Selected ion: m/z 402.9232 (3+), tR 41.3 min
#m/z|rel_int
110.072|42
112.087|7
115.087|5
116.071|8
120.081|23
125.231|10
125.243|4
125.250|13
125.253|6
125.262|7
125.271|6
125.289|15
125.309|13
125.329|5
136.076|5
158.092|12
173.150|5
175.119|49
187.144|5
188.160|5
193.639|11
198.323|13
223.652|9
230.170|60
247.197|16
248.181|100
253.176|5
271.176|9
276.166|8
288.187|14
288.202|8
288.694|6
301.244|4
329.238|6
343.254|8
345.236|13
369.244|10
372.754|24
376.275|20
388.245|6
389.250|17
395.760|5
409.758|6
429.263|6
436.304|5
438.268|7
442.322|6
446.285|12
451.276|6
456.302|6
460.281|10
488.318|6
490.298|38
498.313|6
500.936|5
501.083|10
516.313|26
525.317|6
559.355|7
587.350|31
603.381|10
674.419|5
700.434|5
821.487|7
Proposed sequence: [TMT6plex]-RFALTTLR (confidence 99%)
Mods: a TMT 6/10/11-plex tag on the N-terminus; Monoisotopic mass: 1205.7447 Da; Explained intensity: 40%; Organism: Gadus morhua; Neutral mass: 1205.748 Da
Labelled peaks: y1 = 175.119, y2 = 288.202, y3 = 389.250, y4 = 490.298, y5 = 603.381, y6 = 674.419, y7 = 821.487, b1^2 = 193.639, b5^2 = 409.758, b6^2 = 460.281, y1-NH3 = 158.092, y2-NH3 = 271.176, b2-NH3 = 516.313, b3-NH3 = 587.350, b4-NH3 = 700.434, b6-H2O^2 = 451.276, imm R-NH3 = 112.087, imm F = 120.081, tag ion = 230.170

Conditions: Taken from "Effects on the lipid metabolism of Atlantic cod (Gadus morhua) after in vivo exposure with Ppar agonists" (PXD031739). Biological source: Gadus morhua. The sample: material: liver. Proteolytic enzyme: trypsin. Acquired on Q Exactive with HCD.